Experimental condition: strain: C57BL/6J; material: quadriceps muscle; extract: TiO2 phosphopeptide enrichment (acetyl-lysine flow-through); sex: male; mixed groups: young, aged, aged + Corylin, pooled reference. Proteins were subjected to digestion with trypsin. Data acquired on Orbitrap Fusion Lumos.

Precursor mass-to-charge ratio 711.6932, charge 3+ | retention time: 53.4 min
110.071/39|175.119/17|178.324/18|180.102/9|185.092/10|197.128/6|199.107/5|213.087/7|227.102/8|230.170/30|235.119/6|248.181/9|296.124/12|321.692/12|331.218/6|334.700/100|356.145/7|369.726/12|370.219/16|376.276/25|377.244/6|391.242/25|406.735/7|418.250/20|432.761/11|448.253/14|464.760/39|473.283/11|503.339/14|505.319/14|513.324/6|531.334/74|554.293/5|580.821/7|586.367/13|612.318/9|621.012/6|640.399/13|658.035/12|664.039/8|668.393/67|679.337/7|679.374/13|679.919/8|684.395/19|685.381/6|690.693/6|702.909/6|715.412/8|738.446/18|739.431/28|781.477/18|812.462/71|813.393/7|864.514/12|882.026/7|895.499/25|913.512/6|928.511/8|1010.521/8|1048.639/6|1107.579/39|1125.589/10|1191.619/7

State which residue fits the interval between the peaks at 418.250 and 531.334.
The interval measures 113.084 and matches leucine or isoleucine (L/I), residue mass 113.084.

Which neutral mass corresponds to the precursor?
2132.058 Da = 3 × (m/z − 1.00728).

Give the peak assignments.
175.119 → y1
473.283 → y4
586.367 → y5
715.412 → y6
812.462 → y7
406.735 → y7^2
331.218 → b1
418.250 → b2
531.334 → b3
668.393 → b4
334.700 → b4^2
781.477 → b5
391.242 → b5^2
928.511 → b6
464.760 → b6^2
895.499 → y8-H3PO4
448.253 → y8-H3PO4^2
1010.521 → y9-H3PO4
1107.579 → y10-H3PO4
554.293 → y10-H3PO4^2
513.324 → b3-H2O
864.514 → b6-CH4SO
612.318 → b9-H3PO4^2
503.339 → a3
640.399 → a4
185.092 → internal PD-CO
199.107 → internal PE-CO
213.087 → internal PD
227.102 → internal PE
110.071 → imm(H)
230.170 → tag ion

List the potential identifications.
[TMT6plex]-TSIHIM[Oxidation]PDT[Phospho]PEINLAR
ID confidence: 99%

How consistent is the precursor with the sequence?
The m/z calculates to 711.6919, so the error is +1.8 ppm.

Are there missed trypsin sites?
No.